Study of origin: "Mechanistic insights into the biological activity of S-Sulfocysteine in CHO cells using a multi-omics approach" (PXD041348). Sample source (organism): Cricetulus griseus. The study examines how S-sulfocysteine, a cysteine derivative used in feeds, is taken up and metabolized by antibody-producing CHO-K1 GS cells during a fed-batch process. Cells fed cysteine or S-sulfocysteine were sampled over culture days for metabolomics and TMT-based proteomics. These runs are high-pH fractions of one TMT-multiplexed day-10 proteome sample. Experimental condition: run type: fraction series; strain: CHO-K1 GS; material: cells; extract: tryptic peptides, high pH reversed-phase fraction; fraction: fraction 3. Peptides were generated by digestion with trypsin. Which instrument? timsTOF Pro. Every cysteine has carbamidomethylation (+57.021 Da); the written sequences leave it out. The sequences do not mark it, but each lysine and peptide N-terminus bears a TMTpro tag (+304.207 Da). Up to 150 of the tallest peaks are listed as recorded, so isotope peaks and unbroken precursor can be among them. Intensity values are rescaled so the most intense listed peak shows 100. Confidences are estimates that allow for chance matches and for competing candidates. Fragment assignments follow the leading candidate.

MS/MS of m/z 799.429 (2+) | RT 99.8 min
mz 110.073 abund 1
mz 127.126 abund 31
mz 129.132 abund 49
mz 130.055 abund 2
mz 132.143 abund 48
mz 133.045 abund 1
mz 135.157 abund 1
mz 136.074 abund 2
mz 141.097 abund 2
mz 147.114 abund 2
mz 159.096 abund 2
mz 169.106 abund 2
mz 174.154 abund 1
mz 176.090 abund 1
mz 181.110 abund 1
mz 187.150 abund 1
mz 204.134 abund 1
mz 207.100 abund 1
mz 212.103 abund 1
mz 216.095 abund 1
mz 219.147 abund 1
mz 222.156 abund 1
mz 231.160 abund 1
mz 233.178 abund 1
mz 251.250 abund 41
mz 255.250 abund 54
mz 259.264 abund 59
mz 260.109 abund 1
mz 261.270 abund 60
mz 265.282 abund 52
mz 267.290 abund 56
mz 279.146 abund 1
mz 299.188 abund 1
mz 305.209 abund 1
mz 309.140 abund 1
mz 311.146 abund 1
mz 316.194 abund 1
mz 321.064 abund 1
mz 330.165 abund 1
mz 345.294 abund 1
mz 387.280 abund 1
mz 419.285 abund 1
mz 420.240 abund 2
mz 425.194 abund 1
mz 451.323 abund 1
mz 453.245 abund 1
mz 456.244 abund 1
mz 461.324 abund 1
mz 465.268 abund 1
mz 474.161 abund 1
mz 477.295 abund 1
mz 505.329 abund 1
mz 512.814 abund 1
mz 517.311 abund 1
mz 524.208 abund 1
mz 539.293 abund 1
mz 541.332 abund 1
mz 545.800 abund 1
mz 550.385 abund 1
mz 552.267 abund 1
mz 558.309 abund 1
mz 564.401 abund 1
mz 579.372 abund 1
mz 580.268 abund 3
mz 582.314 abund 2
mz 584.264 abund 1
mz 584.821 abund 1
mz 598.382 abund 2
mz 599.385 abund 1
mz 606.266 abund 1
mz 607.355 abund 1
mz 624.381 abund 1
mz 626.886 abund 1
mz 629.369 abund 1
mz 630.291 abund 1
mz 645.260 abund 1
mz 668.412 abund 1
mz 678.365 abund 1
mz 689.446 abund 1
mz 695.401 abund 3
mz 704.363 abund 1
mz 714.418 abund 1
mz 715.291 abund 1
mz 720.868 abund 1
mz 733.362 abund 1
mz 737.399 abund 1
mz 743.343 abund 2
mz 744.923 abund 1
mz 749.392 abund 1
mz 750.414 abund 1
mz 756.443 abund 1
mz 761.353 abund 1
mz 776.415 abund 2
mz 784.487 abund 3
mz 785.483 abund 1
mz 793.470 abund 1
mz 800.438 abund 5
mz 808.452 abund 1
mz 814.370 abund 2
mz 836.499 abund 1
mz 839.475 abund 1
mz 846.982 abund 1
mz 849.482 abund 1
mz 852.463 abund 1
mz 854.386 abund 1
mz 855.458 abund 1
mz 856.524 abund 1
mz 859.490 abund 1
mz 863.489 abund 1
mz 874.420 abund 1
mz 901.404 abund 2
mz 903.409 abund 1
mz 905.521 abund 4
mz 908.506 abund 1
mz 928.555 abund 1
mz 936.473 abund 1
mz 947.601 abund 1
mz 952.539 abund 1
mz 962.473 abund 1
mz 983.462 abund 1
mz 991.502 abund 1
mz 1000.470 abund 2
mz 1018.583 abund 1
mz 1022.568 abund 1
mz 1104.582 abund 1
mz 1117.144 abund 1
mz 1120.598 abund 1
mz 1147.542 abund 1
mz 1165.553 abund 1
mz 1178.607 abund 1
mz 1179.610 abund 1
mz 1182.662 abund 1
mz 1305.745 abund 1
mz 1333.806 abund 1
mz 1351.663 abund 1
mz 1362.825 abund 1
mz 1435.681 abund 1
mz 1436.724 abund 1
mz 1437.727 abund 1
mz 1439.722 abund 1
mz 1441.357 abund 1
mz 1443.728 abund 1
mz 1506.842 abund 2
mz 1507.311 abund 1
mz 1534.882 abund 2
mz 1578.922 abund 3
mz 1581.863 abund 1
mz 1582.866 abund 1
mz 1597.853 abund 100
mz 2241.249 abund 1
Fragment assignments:
127.126  tag reporter
129.132  tag reporter
132.143  tag reporter
135.157  tag reporter
136.074  immonium Y
420.240  b1
451.323  y1
552.267  a2
580.268  b2
598.382  y2
599.385  y2 13C
743.343  b3
784.487  y4
814.370  b4
901.404  b5
1000.470  b6
1018.583  y6
1147.542  b7
1178.607  y7
1179.610  y7 13C
1597.853  prec
Suggested sequence: DCYASVFK [good, 90%]
Formula: C60[13C]14H114N12[15N]4O20S | Intensity explained: 38% | Backbone bonds with an ion: 7 of 7 | Precursor neutral mass: 1596.843 Da